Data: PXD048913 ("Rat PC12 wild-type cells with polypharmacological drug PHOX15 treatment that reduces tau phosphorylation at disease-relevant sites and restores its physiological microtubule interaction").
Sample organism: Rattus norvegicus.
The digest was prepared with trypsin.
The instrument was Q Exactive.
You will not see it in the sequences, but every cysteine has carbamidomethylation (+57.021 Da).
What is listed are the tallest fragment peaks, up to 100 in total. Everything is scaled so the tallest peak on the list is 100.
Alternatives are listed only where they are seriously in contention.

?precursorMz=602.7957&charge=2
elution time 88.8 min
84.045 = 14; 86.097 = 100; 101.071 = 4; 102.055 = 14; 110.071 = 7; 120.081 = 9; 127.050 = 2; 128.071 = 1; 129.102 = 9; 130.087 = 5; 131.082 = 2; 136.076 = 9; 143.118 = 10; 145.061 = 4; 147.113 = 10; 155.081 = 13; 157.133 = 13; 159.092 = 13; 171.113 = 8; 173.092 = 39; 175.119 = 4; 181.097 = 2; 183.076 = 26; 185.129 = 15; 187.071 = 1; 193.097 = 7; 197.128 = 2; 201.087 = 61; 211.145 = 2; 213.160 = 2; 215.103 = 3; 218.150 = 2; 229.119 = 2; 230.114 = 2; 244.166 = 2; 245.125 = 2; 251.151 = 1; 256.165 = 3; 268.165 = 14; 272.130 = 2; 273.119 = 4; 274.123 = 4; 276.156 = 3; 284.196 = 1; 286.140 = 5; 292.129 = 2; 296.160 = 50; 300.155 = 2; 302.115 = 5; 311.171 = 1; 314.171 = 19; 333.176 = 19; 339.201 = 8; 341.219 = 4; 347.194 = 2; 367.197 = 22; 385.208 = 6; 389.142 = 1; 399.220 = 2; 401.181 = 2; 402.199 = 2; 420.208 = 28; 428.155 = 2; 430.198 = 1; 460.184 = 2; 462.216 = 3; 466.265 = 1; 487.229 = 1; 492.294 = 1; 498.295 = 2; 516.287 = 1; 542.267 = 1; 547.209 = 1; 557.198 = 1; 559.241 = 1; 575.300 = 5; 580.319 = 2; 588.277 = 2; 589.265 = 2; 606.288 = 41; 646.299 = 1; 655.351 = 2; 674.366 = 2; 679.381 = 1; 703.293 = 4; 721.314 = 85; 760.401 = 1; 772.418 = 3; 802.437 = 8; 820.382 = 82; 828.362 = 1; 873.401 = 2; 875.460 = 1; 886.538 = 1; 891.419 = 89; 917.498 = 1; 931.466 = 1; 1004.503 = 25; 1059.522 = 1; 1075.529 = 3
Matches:
1. EALAVDWSGEK (99%)
PTMs: none | Chemical formula: C53H81N13O19 | Calculated monoisotopic mass: 1203.5772 Da | Error: -0.3 ppm | Share of listed intensity explained: 83% | Bonds covered: 9 of 10 | Measured neutral mass: 1203.577 Da
Annotation: 84.045 (imm. E-H2O), 86.097 (imm. L/I), 102.055 (a1+), 127.050 (internal-SG-H2O), 129.102 (y1-H2O+), 130.087 (y1-NH3+), 143.118 (internal-AV-CO), 145.061 (internal-SG), 147.113 (y1+), 157.133 (internal-AL-CO), 159.092 (imm. W), 171.113 (internal-AV), 173.092 (a2+), 183.076 (b2-H2O+), 185.129 (internal-AL), 187.071 (internal-GE), 201.087 (b2+), 215.103 (internal-VD), 256.165 (internal-ALA), 276.156 (y2+), 284.196 (internal-LAV), 286.140 (internal-AVD), 296.160 (b3-H2O+), 302.115 (internal-DW), 314.171 (b3+), 333.176 (y3+), 367.197 (b4-H2O+), 385.208 (b4+), 389.142 (internal-DWS), 399.220 (internal-LAVD), 401.181 (internal-VDW), 402.199 (y4-H2O+), 420.208 (y4+), 460.184 (internal-WSGE), 466.265 (b5-H2O+), 588.277 (y5-H2O+), 589.265 (y5-NH3+), 606.288 (y5+), 721.314 (y6+), 820.382 (y7+), 873.401 (y8-H2O+), 891.419 (y8+), 1004.503 (y9+)